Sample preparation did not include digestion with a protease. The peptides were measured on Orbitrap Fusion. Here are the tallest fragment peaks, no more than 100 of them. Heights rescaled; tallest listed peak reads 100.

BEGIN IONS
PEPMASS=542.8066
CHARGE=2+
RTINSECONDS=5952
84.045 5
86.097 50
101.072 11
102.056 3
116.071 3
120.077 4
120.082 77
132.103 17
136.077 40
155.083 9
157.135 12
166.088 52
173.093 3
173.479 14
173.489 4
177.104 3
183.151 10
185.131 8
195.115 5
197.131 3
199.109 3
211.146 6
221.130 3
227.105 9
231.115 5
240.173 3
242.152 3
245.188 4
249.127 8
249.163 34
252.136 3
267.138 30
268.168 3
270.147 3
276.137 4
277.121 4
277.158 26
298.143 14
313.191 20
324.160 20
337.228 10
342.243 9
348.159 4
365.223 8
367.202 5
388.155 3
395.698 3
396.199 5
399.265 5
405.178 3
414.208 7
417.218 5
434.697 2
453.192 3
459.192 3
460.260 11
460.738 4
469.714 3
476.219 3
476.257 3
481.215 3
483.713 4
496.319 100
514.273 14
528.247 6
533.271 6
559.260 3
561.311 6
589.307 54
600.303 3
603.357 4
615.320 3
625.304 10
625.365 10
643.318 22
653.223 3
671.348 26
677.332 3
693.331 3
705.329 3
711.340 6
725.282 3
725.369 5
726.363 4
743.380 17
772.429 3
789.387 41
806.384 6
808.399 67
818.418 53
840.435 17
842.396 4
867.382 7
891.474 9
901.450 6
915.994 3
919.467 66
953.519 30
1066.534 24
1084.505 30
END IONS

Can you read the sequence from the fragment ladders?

Precursor m/z 542.8066, charge 2+, neutral mass 1083.599 Da.

y ladder, read from the C-terminal end, beginning with water plus a proton (19.018):
y1 132.103: +113.085 = L/I
y2 245.188: +113.085 = L/I
y3 342.243: +97.055 = P
y4 399.265: +57.022 = G
y5 496.319: +97.054 = P
y6 625.365: +129.046 = E
y7 772.429: +147.064 = F
What is left from the last y ion to MH+: 312.18 = a gap, left open

b ladder, read from the N-terminal end, beginning with a proton (1.007):
b2 185.131: +184.124 = a gap consistent with A + L/I
b3 313.191: +128.060 = Q
b4 460.260: +147.069 = F
b5 589.307: +129.047 = E
b7 743.380: +154.073 = a gap consistent with G + P
b8 840.435: +97.055 = P
b9 953.519: +113.084 = L/I
From the final b ion to the full peptide (MH+, water subtracted): 113.08 = L/I

Result: <gap 184.124>QFEPGPLL, incomplete where a mass is shown. L stands for leucine or isoleucine, which have the same mass.

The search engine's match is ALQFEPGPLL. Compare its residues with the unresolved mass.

Gap 184.124 -> AL (184.121)
The peptide's calculated mass is 1083.596 Da.

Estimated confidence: very high, 99%
Peaks accounted for: 84.05 is E-H2O immonium, 86.10 is L/I immonium, 101.07 is Q immonium, 102.06 is E immonium, 120.08 is F immonium, 132.10 is y1, 157.14 is a2, 185.13 is b2, 245.19 is y2, 252.14 is internal PGP, 268.17 is internal GPL, 313.19 is b3, 342.24 is y3, 365.22 is internal PGPL, 399.27 is y4, 460.26 is b4, 496.32 is y5, 561.31 is a5, 589.31 is b5, 625.37 is y6, 725.37 is b7-H2O, 743.38 is b7, 772.43 is y7, 840.44 is b8, 953.52 is b9
Probably mixed in: YLPPEAFTF, 2+, precursor 542.77. Ions: 166.09 is y1, 267.14 is y2, 277.16 is b2, 414.21 is y3, 671.35 is b6, 711.34 is y6, 808.40 is y7, 818.42 is b7, 919.47 is b8